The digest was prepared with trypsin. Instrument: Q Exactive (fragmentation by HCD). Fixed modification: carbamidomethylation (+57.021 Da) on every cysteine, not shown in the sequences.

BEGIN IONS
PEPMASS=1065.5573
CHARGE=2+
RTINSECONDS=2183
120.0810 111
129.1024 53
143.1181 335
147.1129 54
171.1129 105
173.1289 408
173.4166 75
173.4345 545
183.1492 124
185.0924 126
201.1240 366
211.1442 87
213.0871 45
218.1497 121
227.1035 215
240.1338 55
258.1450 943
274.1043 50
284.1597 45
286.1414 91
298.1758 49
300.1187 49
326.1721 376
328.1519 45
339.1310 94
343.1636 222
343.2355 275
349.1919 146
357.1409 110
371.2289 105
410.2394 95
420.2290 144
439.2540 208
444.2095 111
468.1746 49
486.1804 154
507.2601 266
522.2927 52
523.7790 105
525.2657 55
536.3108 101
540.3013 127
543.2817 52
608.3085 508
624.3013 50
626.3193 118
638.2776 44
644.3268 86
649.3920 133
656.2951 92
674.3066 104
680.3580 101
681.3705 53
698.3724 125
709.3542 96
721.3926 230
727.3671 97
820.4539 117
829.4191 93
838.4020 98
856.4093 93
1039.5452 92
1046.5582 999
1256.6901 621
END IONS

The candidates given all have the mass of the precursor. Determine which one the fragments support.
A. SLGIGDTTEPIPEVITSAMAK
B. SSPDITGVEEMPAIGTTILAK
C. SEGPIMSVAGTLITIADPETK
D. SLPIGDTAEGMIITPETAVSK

Answer: A
The counts of b and y ions that match are 16 for A, 2 for B, 2 for C and 3 for D.

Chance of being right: 99%
Peak labels:
- y1, 147.1129
- y2, 218.1497
- y3, 349.1919
- y4, 420.2290
- y5, 507.2601
- y6, 608.3085
- y7, 721.3926
- y8, 820.4539
- y10, 1046.5582
- y10++, 523.7790
- y12, 1256.6901
- b2, 201.1240
- b3, 258.1450
- b4, 371.2289
- b6, 543.2817
- b7, 644.3268
- y1-H2O, 129.1024
- b3-H2O, 240.1338
- b5-H2O, 410.2394
- b6-H2O, 525.2657
- b7-H2O, 626.3193
- b8-H2O, 727.3671
- b9-H2O, 856.4093
- a2, 173.1289
- a4, 343.2355
- LG-CO internal, 143.1181
- LG internal, 171.1129
- PI-CO internal, 183.1492
- PI internal, 211.1442
- EP internal, 227.1035
- GDT internal, 274.1043
- IGD internal, 286.1414
- PEV internal, 326.1721
- TEP internal, 328.1519
- GIGD internal, 343.1636
- IPEV internal, 439.2540
- PIPEV internal, 536.3108
- PEVIT internal, 540.3013
- PIPEVI internal, 649.3920